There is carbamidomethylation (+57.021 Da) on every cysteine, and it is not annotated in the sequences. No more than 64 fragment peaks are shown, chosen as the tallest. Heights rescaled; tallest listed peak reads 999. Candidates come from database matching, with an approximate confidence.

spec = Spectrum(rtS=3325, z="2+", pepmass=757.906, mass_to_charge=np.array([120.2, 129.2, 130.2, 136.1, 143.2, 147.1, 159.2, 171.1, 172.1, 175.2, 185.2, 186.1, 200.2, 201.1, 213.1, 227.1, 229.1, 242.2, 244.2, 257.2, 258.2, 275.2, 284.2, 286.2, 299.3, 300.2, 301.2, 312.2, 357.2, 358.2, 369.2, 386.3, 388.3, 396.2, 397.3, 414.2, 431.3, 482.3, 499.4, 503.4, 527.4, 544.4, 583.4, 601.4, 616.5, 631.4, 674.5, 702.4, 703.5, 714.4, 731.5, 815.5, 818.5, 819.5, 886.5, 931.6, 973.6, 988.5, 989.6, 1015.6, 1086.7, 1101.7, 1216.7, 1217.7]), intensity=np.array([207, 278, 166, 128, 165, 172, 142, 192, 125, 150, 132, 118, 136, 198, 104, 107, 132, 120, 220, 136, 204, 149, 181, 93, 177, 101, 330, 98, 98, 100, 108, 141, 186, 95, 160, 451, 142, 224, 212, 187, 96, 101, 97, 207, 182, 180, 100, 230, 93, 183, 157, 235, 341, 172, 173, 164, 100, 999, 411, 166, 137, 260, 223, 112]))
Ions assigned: [(129.2, "y1-H2O+"), (143.2, "a2+"), (147.1, "y1+"), (171.1, "b2+"), (257.2, "y2-H2O+"), (258.2, "y2-NH3+"), (275.2, "y2+"), (299.3, "b3+"), (386.3, "a4+"), (388.3, "y3+"), (396.2, "b4-H2O+"), (397.3, "b4-NH3+"), (414.2, "b4+"), (499.4, "a5+"), (503.4, "y4+"), (527.4, "b5+"), (616.5, "y5+"), (714.4, "y6-NH3+"), (731.5, "y6+"), (818.5, "y7+"), (819.5, "y7+ M+1"), (931.6, "y8+"), (988.5, "y9+"), (989.6, "y9+ M+1"), (1101.7, "y10+"), (1216.7, "y11+"), (1217.7, "y11+ M+1")]
Match: LGQDIGLSDLDIQK - 0.99
Mods: none | Intensity explained: 53% | Source protein: Metalloendopeptidase (A0A913X2Q8) | Position in protein: 81-94 | Organism: Exaiptasia diaphana

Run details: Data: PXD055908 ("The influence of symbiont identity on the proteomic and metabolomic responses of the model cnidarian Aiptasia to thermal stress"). The analysed material came from Exaiptasia diaphana. Sample details: material: host tissue fraction (symbionts removed). Cleaved with trypsin. MS instrument: Orbitrap Fusion Lumos | fragmentation: HCD. Fragment masses are of low resolution, good to about 0.5 m/z.